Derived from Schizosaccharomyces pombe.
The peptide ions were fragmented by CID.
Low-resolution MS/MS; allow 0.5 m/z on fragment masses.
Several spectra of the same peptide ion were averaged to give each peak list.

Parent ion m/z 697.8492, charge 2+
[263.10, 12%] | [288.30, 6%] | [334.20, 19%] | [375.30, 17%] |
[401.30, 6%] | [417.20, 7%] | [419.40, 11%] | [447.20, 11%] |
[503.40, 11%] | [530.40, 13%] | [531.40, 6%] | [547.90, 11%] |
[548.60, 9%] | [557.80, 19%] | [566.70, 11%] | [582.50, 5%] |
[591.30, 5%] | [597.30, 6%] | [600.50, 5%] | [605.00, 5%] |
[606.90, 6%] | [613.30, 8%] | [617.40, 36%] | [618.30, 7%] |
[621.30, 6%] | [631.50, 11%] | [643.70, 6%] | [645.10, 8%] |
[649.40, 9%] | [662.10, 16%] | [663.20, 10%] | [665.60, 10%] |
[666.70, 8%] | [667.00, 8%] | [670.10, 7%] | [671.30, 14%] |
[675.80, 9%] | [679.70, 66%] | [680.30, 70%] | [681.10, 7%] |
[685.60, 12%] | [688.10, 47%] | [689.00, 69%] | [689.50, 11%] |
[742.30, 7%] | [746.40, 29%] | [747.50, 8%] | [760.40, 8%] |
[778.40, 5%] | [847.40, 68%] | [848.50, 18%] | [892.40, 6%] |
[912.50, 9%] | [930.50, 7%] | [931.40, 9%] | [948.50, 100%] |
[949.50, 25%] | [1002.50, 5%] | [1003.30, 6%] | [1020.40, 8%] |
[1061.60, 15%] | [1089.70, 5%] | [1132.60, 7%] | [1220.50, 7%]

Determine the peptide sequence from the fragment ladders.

The precursor has m/z 697.8492 and charge 2+, which gives a neutral mass of 1393.684 Da.

y series | from C-terminus | start H2O + H+ (19.018):
y2 288.30: +269.28 = a gap consistent with L/I + R
y3 375.30: +87.00 = S
y4 503.40: +128.10 = K/Q
y5 617.40: +114.00 = N
y6 746.40: +129.00 = E
y7 847.40: +101.00 = T
y8 948.50: +101.10 = T
y9 1061.60: +113.10 = L/I
y10 1132.60: +71.00 = A
Going from the last y ion to the whole peptide (MH+): 262.09 = a gap consistent with D + F, or D + M(+15.99), or M + M, or V + Y

b ions read from the N-terminal end; the starting point is a proton (1.007):
b2 263.10: +262.09 = a gap consistent with D + F, or D + M(+15.99), or M + M, or V + Y
b3 334.20: +71.10 = A
b4 447.20: +113.00 = L/I
b6 649.40: +202.20 = a gap consistent with A + M, or C + V, or D + S, or T + T
b7 778.40: +129.00 = E
b8 892.40: +114.00 = N
b9 1020.40: +128.00 = K/Q
b11 1220.50: +200.10 = a gap consistent with A + E, or C + P, or L/I + S, or T + V
Gap from the last b ion to MH+ - H2O: 156.18 = R

b 1220.50 plus y 288.30 differs from the neutral mass plus two protons by 113.10 = L/I

Reading, N- to C-terminus: <gap 262.09>ALTTEN(K/Q)SLR (unresolved stretches are given as masses). Mass does not tell L from I, so L stands for either.

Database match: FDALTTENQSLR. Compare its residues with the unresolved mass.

FD weighs 262.095, for the gap of 262.09.
Total: 1393.684 Da calculated, 1393.684 Da from the precursor.

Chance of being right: 99%
Fragment assignments:
b2	263.10
y2	288.30
b3	334.20
y3	375.30
b4	447.20
y4	503.40
b5-H2O	530.40
y10-H2O^2	557.80
y5	617.40
y5 13C	618.30
a6	621.30
b6	649.40
precursor-H2O^2	689.00
y6	746.40
y6 13C	747.50
b7-H2O	760.40
b7	778.40
y7	847.40
y7 13C	848.50
b8	892.40
y8-H2O	930.50
y8-NH3	931.40
y8	948.50
y8 13C	949.50
b9-H2O	1002.50
b9	1020.40
y9	1061.60
y10	1132.60
b11	1220.50